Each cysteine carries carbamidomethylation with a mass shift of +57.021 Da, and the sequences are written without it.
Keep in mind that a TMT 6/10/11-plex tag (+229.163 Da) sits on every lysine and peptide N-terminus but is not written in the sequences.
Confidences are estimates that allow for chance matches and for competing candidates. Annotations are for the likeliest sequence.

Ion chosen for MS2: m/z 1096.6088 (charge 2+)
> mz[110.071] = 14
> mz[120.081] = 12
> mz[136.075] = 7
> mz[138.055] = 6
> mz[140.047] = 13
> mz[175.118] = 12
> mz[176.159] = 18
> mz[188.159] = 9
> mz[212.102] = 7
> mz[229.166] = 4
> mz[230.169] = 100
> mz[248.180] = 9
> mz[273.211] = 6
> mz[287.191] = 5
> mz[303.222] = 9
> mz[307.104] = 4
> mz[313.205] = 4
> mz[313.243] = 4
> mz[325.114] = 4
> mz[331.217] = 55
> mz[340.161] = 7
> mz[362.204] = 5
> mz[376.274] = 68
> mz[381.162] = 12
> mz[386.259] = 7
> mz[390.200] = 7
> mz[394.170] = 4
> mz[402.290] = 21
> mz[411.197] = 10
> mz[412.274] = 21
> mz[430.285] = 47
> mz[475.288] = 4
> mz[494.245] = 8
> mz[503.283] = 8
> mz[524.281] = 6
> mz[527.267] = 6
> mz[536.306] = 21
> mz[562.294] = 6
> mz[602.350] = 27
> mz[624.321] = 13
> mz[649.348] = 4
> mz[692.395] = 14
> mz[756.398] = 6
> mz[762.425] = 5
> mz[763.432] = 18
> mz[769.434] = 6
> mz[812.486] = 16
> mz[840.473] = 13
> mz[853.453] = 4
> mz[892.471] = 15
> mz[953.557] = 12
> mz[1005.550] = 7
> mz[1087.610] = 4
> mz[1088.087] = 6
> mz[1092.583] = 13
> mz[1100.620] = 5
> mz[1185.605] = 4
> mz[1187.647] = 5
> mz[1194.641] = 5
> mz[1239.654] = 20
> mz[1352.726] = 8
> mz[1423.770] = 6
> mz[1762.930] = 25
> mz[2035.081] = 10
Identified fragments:
y1 +K: 376.274
y2 +C: 536.306
y4 +GV: 692.395
y5 +A: 763.432
y6 +E: 892.471
y7 +I: 1005.550
y8 +S: 1092.583
y9 +F: 1239.654
y10 +I: 1352.726
y11 +A: 1423.770
y14 +PNQ: 1762.930
b1 +T: 331.217
b2 +V: 430.285
b5 +PNQ: 769.434
b6 +A: 840.473
b7 +I: 953.557
b8 +F: 1100.620
b9 +S: 1187.647
b2-H2O: 412.274
a1: 303.222
a2: 402.290
parent-H2O 2+: 1087.610
parent-NH3 2+: 1088.087
int(PN): 212.102
int(PNQ): 340.161
int(PNQA): 411.197
int(PNQAI): 524.281
imm(F): 120.081
whole tag: 230.169
Proposed sequence: TVPNQAIFSIEAGVCK (99%)
PTMs: only the fixed ones
Chemical formula: C92[13C]8H164N22[15N]2O28S
Share of listed intensity explained: 67%
Bonds covered: 12 of 15
Neutral mass: 2191.203 Da
Order not shown by the fragments: P3-Q5, G13-V14

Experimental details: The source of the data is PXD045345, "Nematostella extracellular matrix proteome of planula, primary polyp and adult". In terms of species, the sample is from Nematostella vectensis. Experimental condition: material: decellularized mesoglea (extracellular matrix). The peptides come from proteins digested with trypsin. The instrument used was Q Exactive.